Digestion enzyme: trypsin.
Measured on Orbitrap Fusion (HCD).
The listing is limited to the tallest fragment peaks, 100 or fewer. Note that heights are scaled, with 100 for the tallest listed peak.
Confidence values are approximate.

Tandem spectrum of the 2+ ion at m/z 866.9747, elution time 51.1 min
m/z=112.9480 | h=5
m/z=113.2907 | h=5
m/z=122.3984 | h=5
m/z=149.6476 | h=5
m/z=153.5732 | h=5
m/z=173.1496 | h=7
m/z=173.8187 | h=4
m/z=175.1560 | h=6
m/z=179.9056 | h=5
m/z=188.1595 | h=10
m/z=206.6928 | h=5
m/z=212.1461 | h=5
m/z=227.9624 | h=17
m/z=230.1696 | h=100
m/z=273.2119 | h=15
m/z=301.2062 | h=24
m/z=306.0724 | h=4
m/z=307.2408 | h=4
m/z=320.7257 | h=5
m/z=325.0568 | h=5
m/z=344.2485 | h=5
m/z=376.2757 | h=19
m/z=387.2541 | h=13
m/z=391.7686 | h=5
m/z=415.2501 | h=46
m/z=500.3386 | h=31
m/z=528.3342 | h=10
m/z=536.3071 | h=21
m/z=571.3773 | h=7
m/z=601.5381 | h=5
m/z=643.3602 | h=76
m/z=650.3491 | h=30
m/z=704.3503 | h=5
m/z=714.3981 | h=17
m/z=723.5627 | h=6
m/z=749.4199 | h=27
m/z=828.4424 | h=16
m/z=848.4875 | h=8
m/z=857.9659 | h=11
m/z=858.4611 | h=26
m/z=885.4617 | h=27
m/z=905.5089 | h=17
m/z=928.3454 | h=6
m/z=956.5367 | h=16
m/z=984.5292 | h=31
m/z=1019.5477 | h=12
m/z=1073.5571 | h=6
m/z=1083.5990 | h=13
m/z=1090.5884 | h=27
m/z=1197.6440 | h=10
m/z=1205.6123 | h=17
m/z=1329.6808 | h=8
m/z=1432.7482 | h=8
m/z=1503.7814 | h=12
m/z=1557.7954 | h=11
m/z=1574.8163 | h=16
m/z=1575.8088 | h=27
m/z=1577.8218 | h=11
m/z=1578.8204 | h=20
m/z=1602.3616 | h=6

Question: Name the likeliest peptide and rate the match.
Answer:
1. (+229.16)-ANIDANGVVNC(+57.02)K(+229.16) (high)

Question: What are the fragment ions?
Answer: 230.1696 [cleaved tag], 643.3602 [b4], 415.2501 [b2], 500.3386 [a3], 984.5292 [b8], 650.3491 [y3], 749.4199 [y4], 1090.5884 [y8], 885.4617 [b7], 858.4611 [precursor-NH3(2+)], 301.2062 [b1], 536.3071 [y2], 376.2757 [y1], 1205.6123 [y9], 905.5089 [y6], 714.3981 [b5], 828.4424 [b6], 956.5367 [a8], 273.2119 [a1], 387.2541 [a2], 1083.5990 [b9], 1019.5477 [y7], 857.9659 [precursor-H2O(2+)], 528.3342 [b3], 1197.6440 [b10], 848.4875 [y5], 1432.7482 [y11], 1073.5571 [y8-NH3]

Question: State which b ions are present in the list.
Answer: b1, b2, b3, b4, b5, b6, b7, b8, b9 and b10.

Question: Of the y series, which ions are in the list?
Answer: y1, y2, y3, y4, y5, y6, y7, y8, y9 and y11.